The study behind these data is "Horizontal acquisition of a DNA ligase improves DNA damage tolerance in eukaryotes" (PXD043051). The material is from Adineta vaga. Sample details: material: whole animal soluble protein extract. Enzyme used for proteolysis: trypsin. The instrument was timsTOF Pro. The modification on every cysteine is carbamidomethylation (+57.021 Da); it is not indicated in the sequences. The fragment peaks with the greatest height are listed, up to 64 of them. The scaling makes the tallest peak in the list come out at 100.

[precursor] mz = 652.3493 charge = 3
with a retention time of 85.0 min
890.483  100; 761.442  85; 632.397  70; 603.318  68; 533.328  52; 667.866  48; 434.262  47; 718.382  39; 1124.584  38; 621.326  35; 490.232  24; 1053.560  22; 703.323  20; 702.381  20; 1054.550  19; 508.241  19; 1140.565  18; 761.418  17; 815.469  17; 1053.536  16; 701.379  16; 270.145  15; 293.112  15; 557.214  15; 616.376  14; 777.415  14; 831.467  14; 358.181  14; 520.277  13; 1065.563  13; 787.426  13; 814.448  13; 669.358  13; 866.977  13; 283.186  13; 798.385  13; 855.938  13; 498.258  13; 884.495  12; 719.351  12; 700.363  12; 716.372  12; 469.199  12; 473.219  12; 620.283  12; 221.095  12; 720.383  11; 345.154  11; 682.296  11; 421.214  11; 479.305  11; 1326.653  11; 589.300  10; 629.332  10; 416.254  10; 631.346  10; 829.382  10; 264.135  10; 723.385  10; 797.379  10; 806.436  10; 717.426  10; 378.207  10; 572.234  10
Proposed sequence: TVGSYLPLAYEEVVSTVK
Match confidence: confident, 99%
PTMs: none; Chemical formula: C90H143N19O29; Theoretical neutral mass: 1954.0299 Da; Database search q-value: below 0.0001; Observed mass: 1954.026 Da
Assigned peaks:
890.483	y_8
761.442	y_7
632.397	y_6
603.318	b_6-H2O
533.328	y_5
667.866	y_12++
434.262	y_4
718.382	b_7
1124.584	y_10
621.326	b_6
490.232	b_5-H2O
508.241	b_5
293.112	internal-YE
831.467	b_8
1065.563	b_10
884.495	b_9-H2O
700.363	b_7-H2O
416.254	y_4-H2O